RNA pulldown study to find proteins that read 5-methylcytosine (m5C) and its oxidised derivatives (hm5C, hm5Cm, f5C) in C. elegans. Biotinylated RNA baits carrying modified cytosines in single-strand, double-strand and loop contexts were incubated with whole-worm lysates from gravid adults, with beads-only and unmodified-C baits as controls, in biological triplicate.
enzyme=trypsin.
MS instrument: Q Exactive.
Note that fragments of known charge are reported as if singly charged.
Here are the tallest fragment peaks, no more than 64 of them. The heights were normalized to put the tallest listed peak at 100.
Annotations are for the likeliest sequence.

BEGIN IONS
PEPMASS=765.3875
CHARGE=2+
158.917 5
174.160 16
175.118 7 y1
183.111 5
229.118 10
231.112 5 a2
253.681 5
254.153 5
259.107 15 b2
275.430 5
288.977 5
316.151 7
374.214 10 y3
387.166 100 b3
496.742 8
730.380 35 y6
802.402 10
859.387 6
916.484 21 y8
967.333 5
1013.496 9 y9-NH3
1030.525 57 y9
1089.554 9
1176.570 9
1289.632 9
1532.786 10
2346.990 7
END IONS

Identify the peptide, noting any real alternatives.
1. [-17.0265]-QFQINSVNEIAQR 99%

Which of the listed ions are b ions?
b2 and b3.